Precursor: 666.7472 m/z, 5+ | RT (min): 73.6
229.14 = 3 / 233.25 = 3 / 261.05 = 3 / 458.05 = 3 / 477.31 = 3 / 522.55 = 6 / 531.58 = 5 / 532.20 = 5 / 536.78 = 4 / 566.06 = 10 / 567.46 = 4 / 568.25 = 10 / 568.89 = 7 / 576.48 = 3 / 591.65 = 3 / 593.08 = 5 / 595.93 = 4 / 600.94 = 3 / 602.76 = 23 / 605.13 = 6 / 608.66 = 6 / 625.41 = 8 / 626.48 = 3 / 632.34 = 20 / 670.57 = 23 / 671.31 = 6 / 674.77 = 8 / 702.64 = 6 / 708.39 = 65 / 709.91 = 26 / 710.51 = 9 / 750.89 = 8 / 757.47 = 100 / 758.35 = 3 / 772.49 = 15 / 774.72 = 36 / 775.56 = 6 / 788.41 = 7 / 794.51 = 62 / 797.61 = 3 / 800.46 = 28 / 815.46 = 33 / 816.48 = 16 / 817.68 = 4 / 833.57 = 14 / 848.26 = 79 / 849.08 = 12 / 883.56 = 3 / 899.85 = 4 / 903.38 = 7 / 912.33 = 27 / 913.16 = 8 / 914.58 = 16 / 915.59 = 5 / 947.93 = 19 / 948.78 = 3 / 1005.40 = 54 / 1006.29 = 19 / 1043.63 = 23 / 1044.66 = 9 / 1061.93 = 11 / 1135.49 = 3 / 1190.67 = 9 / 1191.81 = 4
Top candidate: EDSYKPIVEFIDAQFEAYLQEELKIRR
Reliability: confident, 99%
Lower-ranked matches: none
Modifications: none
Formula: C152H233N37O47
Monoisotopic mass: 3328.6980 Da
Precursor mass error: +0.5 ppm
Cleavages seen: 10 of 26
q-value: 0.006
Protein: Septin (Septin6, A0A8I6AA08)
Protein positions: 112-138
Observed mass: 3328.700 Da
Order taken from the database: E1-V8, E16-A17, L19-R27
Fragment matches:
  566.06 y13+++
  593.08 y9++
  632.34 y15+++
  670.57 y16+++
  674.77 y10++
  708.39 y17+++
  709.91 y11++ or b12-H2O++
  757.47 y18+++
  774.72 y12++
  800.46 y19+++
  815.46 b7-H2O
  816.48 b7-H2O isotope
  833.57 b7 or y20+++
  848.26 y13++
  912.33 y14++
  914.58 b8-H2O
  915.59 b8-H2O isotope
  1005.40 y16++
  1043.63 b9-H2O
  1044.66 b9-H2O isotope
  1061.93 y17++ or y26-H2O+++
  1190.67 b10-H2O or y19-H2O++

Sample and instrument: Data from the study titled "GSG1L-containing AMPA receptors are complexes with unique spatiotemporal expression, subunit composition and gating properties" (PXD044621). The specimen is from Rattus norvegicus. Sample conditions: material: brain membranes; extract: affinity purified protein complexes, in-gel tryptic digest. Digested with trypsin. Spectra were acquired on LTQ Orbitrap Elite. Fragment masses are of low resolution, good to about 0.5 m/z.